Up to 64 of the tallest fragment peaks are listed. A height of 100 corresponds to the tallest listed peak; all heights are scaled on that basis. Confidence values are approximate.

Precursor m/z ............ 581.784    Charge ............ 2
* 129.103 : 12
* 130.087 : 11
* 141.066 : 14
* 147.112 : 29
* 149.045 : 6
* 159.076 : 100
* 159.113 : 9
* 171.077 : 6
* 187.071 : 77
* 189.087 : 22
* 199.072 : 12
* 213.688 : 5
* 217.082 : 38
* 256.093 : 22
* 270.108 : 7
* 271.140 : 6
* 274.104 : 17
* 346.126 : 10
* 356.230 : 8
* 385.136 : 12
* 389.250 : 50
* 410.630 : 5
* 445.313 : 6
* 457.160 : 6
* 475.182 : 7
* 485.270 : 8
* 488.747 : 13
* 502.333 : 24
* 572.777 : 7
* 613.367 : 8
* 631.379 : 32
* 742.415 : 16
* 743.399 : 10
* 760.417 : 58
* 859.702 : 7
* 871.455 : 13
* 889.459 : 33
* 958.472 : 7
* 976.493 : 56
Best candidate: DASEEELK(+114.04)K
Certainty: 99%
PTMs: a diglycine remnant of ubiquitin on K8; Backbone bonds with an ion: 7 of 8; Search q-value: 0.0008; Protein: DnaJ homolog subfamily C member 21 (DNAJC21, Q5F1R6); Protein positions: 13-21; Species: Homo sapiens; Measured neutral mass: 1161.553 Da; Stretches of unproven order: D1-A2
What each peak is:
| m/z | ion |
|---|---|
| 159.076 | a2 |
| 187.071 | b2 |
| 760.417 | y5 |
| 976.493 | y7 |
| 389.250 | y2 |
| 217.082 | int(SE) |
| 889.459 | y6 |
| 631.379 | y4 |
| 147.112 | y1 |
| 502.333 | y3 |
| 189.087 | int(SE-28) |
| 256.093 | b3-18 |
| 274.104 | b3 |
| 871.455 | y6-18 |
| 488.747 | y7^2 |
| 385.136 | b4-18 |
| 199.072 | int(SE-18) |
| 129.103 | y1-18 |
| 130.087 | y1-17 |
| 743.399 | y5-17 |
| 346.126 | int(SEE) |
| 613.367 | y4-18 |
| 485.270 | int(ELK(+114.04)) |
| 356.230 | int(LK(+114.04)) |
| 572.777 | p-18^2 |

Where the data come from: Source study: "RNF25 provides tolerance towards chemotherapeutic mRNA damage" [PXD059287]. Sample from Homo sapiens. Experimental condition: strain: HAP1; material: cells; dose: 5 µM; time: 4 hours; extract: diGly (ubiquitin remnant) peptide enrichment. The protease here was trypsin. Acquired on Q Exactive Plus with HCD.